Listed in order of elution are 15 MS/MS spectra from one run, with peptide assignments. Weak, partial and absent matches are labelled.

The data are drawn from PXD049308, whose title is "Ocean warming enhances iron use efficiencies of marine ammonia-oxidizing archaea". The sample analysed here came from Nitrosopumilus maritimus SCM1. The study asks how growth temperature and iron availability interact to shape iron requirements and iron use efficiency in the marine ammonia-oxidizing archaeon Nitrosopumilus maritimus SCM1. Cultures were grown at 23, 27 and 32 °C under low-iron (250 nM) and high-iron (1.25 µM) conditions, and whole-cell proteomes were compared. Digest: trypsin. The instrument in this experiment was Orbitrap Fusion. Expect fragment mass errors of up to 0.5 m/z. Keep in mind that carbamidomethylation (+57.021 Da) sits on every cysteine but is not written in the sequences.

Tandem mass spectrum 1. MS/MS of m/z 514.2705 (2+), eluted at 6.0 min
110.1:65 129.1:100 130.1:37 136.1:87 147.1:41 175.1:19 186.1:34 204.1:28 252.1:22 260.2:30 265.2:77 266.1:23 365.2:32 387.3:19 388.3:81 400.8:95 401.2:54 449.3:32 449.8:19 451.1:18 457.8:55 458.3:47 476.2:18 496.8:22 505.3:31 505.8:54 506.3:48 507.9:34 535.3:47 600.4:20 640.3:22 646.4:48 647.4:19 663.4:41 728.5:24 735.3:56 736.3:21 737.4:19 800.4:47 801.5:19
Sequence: INHQFPSGK - firm
Molecular formula: C46H70N14O13
Monoisotopic mass: 1026.5247 Da
Precursor error: +1.7 ppm
Share of listed intensity explained: 47%
Measured neutral mass: 1026.526 Da
Residues the ladder does not order: P6-S7
Identified fragments:
H immonium: 110.1
y1-H2O: 129.1
y1: 147.1
y2-H2O: 186.1
y2: 204.1
b3: 365.2
y4: 388.3
y7++: 400.8
y8++: 457.8
b4-NH3: 476.2
p-H2O++: 505.3
y5: 535.3
b5: 640.3
y6: 663.4
y7: 800.4
y7 M+1: 801.5

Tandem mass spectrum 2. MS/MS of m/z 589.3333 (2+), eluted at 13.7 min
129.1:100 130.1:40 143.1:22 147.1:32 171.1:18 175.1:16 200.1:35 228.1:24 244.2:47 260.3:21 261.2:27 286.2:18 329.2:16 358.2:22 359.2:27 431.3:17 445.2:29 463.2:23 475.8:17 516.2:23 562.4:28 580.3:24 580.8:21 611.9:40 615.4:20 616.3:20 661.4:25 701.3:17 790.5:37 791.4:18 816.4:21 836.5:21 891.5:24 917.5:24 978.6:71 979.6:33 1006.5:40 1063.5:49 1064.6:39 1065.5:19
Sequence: AKFDNATAVLK - good
Molecular formula: C53H88N14O16
Monoisotopic mass: 1176.6503 Da
Precursor error: +1.5 ppm
Share of listed intensity explained: 35%
Measured neutral mass: 1176.652 Da
Residues the ladder does not order: A1-K2, F3-A8
Identified fragments:
y1-H2O: 129.1
y1: 147.1
b2: 200.1
y2: 260.3
b3-H2O: 329.2
y3: 359.2
b4-NH3: 445.2
b10++: 516.2
p-H2O++: 580.3
y9: 978.6
y9 M+1: 979.6

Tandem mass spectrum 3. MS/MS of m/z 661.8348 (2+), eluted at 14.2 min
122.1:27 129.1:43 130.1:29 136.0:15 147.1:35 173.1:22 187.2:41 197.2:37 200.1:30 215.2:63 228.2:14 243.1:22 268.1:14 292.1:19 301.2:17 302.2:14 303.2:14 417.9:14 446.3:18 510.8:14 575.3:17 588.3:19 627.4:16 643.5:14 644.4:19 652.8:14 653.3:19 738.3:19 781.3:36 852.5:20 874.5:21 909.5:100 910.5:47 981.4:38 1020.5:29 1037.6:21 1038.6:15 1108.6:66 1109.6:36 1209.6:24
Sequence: LTAQGNYEDAIK - firm
Molecular formula: C57H91N15O21
Monoisotopic mass: 1321.6514 Da
Precursor error: +2.8 ppm
Share of listed intensity explained: 65%
Measured neutral mass: 1321.655 Da
Residues the ladder does not order: D9-I11
Identified fragments:
y1-H2O: 129.1
Y immonium: 136.0
y1: 147.1
a2: 187.2
b2-H2O: 197.2
b2: 215.2
y2-NH3: 243.1
b3-H2O: 268.1
y7-H2O++: 417.9
y4: 446.3
y5: 575.3
p-H2O++: 652.8
y6: 738.3
y7: 852.5
y8: 909.5
y8 M+1: 910.5
y9-NH3: 1020.5
y9: 1037.6
y9 M+1: 1038.6
y10: 1108.6
y10 M+1: 1109.6
y11: 1209.6

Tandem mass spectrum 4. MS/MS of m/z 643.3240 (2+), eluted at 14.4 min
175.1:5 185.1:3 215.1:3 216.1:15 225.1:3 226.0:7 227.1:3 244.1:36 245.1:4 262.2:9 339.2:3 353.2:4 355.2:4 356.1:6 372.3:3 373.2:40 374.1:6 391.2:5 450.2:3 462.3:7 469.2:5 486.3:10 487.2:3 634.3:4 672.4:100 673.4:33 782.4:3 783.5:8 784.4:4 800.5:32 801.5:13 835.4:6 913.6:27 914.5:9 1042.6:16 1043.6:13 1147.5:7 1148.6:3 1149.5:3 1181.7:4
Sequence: NEELQPLAESR - firm
Molecular formula: C53H88N16O21
Monoisotopic mass: 1284.6310 Da
Precursor error: +1.9 ppm
Share of listed intensity explained: 87%
Measured neutral mass: 1284.633 Da
Residues the ladder does not order: N1-E2, P6-L7
Identified fragments:
y1: 175.1
a2: 216.1
b2-H2O: 226.0
b2: 244.1
y2: 262.2
b3-H2O: 355.2
b3-NH3: 356.1
b3: 373.2
y3: 391.2
y4: 462.3
b4-NH3: 469.2
b4: 486.3
b4 M+1: 487.2
p-H2O++: 634.3
y6: 672.4
y6 M+1: 673.4
y7-H2O: 782.4
y7-NH3: 783.5
y7-NH3 M+1: 784.4
y7: 800.5
y7 M+1: 801.5
y8: 913.6
y8 M+1: 914.5
y9: 1042.6
y9 M+1: 1043.6

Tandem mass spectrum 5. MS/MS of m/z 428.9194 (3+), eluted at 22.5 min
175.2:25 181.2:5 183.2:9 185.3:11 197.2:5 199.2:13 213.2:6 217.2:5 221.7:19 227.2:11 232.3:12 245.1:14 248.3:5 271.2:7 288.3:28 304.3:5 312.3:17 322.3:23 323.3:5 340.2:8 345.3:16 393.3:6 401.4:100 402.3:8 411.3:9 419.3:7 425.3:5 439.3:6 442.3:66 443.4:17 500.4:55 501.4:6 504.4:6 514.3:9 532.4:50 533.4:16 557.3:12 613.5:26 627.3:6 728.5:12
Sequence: AIHPLPVDPIGR - firm
Molecular formula: C59H97N17O15
Monoisotopic mass: 1283.7350 Da
Precursor error: +1.1 ppm
Share of listed intensity explained: 62%
Measured neutral mass: 1283.736 Da
Residues the ladder does not order: A1-I2, P6-V7
Identified fragments:
y1: 175.2
b2: 185.3
y4++: 221.7
y2: 232.3
b3-H2O: 304.3
b3: 322.3
y3: 345.3
b4-H2O: 401.4
b4-H2O M+1: 402.3
b4: 419.3
y4: 442.3
y4 M+1: 443.4
a5: 504.4
b5-H2O: 514.3
b5: 532.4
b5 M+1: 533.4
y5: 557.3
b7: 728.5

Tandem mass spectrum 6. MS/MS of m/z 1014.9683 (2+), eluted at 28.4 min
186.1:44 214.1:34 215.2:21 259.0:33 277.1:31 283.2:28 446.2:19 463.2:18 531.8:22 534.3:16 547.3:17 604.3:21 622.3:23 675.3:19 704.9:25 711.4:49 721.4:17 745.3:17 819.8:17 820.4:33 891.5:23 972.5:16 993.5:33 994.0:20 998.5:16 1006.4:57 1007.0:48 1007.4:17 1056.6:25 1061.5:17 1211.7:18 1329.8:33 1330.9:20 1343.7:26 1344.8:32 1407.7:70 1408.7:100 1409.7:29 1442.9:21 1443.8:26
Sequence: NVSYSAPVMM[Oxidation]EASVVEDGK - tentative; alternatively NVSYSAPVM[Oxidation]MEASVVEDGK - speculative
The fragments leave the site open.
Measured neutral mass: 2027.922 Da
Identified fragments for the leading candidate:
a2: 186.1
b2: 214.1
b3-H2O: 283.2
b4-H2O: 446.2
y10-H2O++: 531.8
b5-NH3: 534.3
y5: 547.3
b6-H2O: 604.3
b6: 622.3
p-H2O++: 1006.4
y11: 1211.7
y13: 1407.7

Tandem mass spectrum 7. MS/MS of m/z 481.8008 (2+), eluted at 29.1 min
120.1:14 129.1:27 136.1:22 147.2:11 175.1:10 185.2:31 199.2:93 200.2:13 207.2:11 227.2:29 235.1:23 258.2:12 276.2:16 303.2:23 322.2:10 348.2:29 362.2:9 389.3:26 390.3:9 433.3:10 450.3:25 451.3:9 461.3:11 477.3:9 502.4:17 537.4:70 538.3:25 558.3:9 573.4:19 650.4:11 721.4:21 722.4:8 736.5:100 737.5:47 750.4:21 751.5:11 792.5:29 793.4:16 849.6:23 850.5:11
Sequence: IIYALLEK - firm
Molecular formula: C47H79N9O12
Monoisotopic mass: 961.5848 Da
Precursor error: +2.3 ppm
Share of listed intensity explained: 53%
Measured neutral mass: 961.587 Da
Residues the ladder does not order: none
Identified fragments:
y1-H2O: 129.1
Y immonium: 136.1
y1: 147.2
a2: 199.2
b2: 227.2
y2-H2O: 258.2
y2: 276.2
a3: 362.2
y3: 389.3
b3: 390.3
a4: 433.3
b4: 461.3
y4: 502.4
y5: 573.4
y6: 736.5
y6 M+1: 737.5
y7: 849.6
y7 M+1: 850.5

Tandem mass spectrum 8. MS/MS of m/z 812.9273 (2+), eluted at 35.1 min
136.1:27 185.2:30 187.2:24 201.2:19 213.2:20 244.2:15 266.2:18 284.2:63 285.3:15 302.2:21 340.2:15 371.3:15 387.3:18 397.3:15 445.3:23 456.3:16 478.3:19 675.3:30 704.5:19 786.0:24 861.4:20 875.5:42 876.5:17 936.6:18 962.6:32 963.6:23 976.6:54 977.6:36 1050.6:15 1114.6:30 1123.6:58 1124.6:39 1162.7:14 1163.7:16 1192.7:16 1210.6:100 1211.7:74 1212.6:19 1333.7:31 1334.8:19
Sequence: ISTISFTSIDDANIK - firm
Molecular formula: C71H117N17O26
Monoisotopic mass: 1623.8356 Da
Precursor error: +2.8 ppm
Share of listed intensity explained: 57%
Measured neutral mass: 1623.840 Da
Residues the ladder does not order: I1-S2, S8-I9, A12-K15
Identified fragments:
b2: 201.2
b3-H2O: 284.2
b3: 302.2
a4: 387.3
b4-H2O: 397.3
y4: 445.3
y6: 675.3
y8: 875.5
y8 M+1: 876.5
y9: 976.6
y9 M+1: 977.6
y10: 1123.6
y10 M+1: 1124.6
b11-H2O: 1162.7
y11-H2O: 1192.7
y11: 1210.6
y11 M+1: 1211.7

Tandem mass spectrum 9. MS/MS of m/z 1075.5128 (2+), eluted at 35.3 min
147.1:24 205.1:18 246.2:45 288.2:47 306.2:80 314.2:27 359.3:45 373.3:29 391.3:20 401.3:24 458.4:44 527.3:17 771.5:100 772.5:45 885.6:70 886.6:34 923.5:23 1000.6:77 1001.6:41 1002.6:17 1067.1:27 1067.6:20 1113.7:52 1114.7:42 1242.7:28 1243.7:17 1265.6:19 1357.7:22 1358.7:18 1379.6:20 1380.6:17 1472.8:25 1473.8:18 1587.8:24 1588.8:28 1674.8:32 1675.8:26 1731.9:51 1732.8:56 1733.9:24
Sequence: FGTLGSDDDELDNPTDVIVK - firm
Molecular formula: C92H144N22O37
Monoisotopic mass: 2149.0063 Da
Precursor error: +2.2 ppm
Share of listed intensity explained: 87%
Measured neutral mass: 2149.011 Da
Residues the ladder does not order: F1-G2, P14-D16
Identified fragments:
y1: 147.1
b2: 205.1
y2: 246.2
b3-H2O: 288.2
b3: 306.2
y3: 359.3
a4: 391.3
b4-H2O: 401.3
y4: 458.4
y7: 771.5
y7 M+1: 772.5
y8: 885.6
y8 M+1: 886.6
y9: 1000.6
y9 M+1: 1001.6
y10: 1113.7
y10 M+1: 1114.7
y11: 1242.7
y11 M+1: 1243.7
b12: 1265.6
y12: 1357.7
y12 M+1: 1358.7
b13: 1379.6
b13 M+1: 1380.6
y13: 1472.8
y13 M+1: 1473.8
y14: 1587.8
y14 M+1: 1588.8
y15: 1674.8
y15 M+1: 1675.8
y16: 1731.9
y16 M+1: 1732.8

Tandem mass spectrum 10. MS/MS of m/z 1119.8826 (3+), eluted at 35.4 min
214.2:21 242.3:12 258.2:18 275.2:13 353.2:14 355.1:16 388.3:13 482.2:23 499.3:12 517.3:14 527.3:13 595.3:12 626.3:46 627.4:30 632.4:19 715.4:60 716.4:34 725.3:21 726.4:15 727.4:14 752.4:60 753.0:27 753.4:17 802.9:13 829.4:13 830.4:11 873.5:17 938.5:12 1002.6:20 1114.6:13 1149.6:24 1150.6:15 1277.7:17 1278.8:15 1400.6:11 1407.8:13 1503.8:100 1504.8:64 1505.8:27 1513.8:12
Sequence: QIQELESKPELEEEATPEQFEQLDELQK - good
Molecular formula: C145H229N35O56
Monoisotopic mass: 3356.6147 Da
Precursor error: +3.3 ppm
Share of listed intensity explained: 60%
Measured neutral mass: 3356.626 Da
Residues the ladder does not order: Q1-I2, Q3-E4, L5-P9, E10-A15, P17-E18, Q22-L23, Q27-K28
Identified fragments:
a2: 214.2
b2: 242.3
y2-NH3: 258.2
y2: 275.2
b3-NH3: 353.2
y3: 388.3
b4-NH3: 482.2
b4: 499.3
y4: 517.3
b9++: 527.3
b5-NH3: 595.3
y5: 632.4
y12++: 752.4
y13++: 802.9
y14-H2O++: 829.4
y7: 873.5
b8-H2O: 938.5
y8: 1002.6
y9: 1149.6
y9 M+1: 1150.6
y10: 1277.7
b12-NH3: 1407.8
y12: 1503.8
y12 M+1: 1504.8

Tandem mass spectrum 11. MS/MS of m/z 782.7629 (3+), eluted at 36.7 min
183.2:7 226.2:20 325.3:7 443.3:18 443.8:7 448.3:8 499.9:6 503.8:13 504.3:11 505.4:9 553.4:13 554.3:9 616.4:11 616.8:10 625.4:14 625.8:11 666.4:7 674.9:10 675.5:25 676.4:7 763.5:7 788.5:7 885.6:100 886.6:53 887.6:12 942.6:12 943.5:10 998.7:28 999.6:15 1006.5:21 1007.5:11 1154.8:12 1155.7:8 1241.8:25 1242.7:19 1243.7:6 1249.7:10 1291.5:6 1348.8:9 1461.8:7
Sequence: IGHSGTLDPQVSGVLPLGLGEATK - firm
Molecular formula: C103H172N28O34
Monoisotopic mass: 2345.2591 Da
Precursor error: +3.3 ppm
Share of listed intensity explained: 79%
Measured neutral mass: 2345.267 Da
Residues the ladder does not order: I1-T6, D8-Q10, G18-L19, E21-K24
Identified fragments:
y9++: 443.3
y4: 448.3
y10++: 499.9
b10++: 503.8
y5: 505.4
b6: 553.4
b13-H2O++: 616.4
b13++: 625.4
b7: 666.4
b14++: 674.9
y7: 675.5
y7 M+1: 676.4
b8-H2O: 763.5
y8: 788.5
y9: 885.6
y9 M+1: 886.6
y10: 998.7
y10 M+1: 999.6
b10: 1006.5
b10 M+1: 1007.5
y12: 1154.8
y12 M+1: 1155.7
y13: 1241.8
y13 M+1: 1242.7
b13: 1249.7
b14: 1348.8
b15: 1461.8

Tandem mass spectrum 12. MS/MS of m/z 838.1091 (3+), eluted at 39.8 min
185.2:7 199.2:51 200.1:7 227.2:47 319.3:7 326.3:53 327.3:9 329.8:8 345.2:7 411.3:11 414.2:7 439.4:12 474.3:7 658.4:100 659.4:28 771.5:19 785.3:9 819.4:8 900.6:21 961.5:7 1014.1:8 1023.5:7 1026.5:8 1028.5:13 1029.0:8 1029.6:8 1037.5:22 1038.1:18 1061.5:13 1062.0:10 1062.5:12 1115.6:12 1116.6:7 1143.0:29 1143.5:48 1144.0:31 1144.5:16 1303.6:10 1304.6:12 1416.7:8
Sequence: IIVIPSTQQQDSSSQEIPSWIR - good
Molecular formula: C110H178N30O37
Monoisotopic mass: 2511.2969 Da
Precursor error: +3.4 ppm
Share of listed intensity explained: 64%
Measured neutral mass: 2511.305 Da
Residues the ladder does not order: P5-S13, P18-S19, W20-R22
Identified fragments:
a2: 199.2
b2: 227.2
b3: 326.3
y5++: 329.8
a4: 411.3
b4: 439.4
y3: 474.3
y5: 658.4
y5 M+1: 659.4
y6: 771.5
y7: 900.6
y8: 1028.5
y18-NH3++ or y18-H2O++: 1029.0
y18++: 1037.5
y9: 1115.6
y9 M+1: 1116.6
y20++: 1143.5

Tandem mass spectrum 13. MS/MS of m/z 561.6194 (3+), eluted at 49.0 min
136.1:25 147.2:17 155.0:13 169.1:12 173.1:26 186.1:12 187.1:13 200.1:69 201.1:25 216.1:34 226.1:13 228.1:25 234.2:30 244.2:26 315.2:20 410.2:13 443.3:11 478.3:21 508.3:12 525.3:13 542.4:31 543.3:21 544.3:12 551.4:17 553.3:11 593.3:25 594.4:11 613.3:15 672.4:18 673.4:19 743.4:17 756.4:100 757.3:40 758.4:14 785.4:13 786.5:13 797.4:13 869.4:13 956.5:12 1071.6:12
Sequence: NITNVANSLYDMISK - firm
Molecular formula: C72H119N19O25S
Monoisotopic mass: 1681.8345 Da
Precursor error: +1.1 ppm
Share of listed intensity explained: 59%
Measured neutral mass: 1681.836 Da
Residues the ladder does not order: N1-I2, T3-N4, M12-I13
Identified fragments:
Y immonium: 136.1
y1: 147.2
a2: 200.1
y2-H2O: 216.1
b2: 228.1
y2: 234.2
b4: 443.3
y4: 478.3
b5-NH3: 525.3
b5: 542.4
y5: 593.3
y5 M+1: 594.4
b6: 613.3
y6: 756.4
y6 M+1: 757.3
b8-NH3: 797.4
y7: 869.4
y8: 956.5

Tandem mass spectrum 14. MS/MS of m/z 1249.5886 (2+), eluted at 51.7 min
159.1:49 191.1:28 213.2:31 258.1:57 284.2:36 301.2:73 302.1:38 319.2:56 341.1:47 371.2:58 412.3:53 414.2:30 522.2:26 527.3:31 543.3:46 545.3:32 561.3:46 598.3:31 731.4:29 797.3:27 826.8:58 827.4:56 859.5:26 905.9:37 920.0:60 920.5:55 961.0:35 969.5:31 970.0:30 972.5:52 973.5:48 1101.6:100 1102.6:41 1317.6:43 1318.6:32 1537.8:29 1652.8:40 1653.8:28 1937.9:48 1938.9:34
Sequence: TGDASLADKLESEGYDWVLEQTA - firm
Molecular formula: C108H164N26O42
Monoisotopic mass: 2497.1496 Da
Precursor error: +5.2 ppm
Share of listed intensity explained: 60%
Measured neutral mass: 2497.163 Da
Residues the ladder does not order: T1-L6, A7-D8, S12-E13, G14-Y15, L19-E20, T22-A23
Identified fragments:
y2: 191.1
y3-H2O: 301.2
y3: 319.2
b5-H2O: 414.2
b6-H2O: 527.3
y5-H2O: 543.3
b6: 545.3
y5: 561.3
b7-H2O: 598.3
b8: 731.4
b16++: 826.8
b9: 859.5
b17++: 920.0
b18++: 969.5
b10: 972.5
b11: 1101.6
b11 M+1: 1102.6
b13: 1317.6
b13 M+1: 1318.6
b15: 1537.8
b16: 1652.8
b16 M+1: 1653.8
b18: 1937.9
b18 M+1: 1938.9

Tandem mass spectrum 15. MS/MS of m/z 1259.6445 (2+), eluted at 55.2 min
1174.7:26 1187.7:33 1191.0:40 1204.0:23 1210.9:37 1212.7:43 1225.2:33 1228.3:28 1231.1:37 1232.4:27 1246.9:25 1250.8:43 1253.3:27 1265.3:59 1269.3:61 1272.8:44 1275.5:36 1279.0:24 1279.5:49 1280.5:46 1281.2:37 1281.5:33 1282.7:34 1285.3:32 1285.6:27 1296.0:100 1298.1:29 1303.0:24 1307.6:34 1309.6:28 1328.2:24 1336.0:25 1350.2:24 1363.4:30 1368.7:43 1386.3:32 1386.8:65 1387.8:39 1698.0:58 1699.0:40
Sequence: GPIYCTEPTLPMMNLIQLDAIK - tentative
Measured neutral mass: 2517.274 Da
Identified fragments:
y21++: 1231.1
p-H2O++: 1250.8
y12: 1386.8
y12 M+1: 1387.8
y15: 1698.0
y15 M+1: 1699.0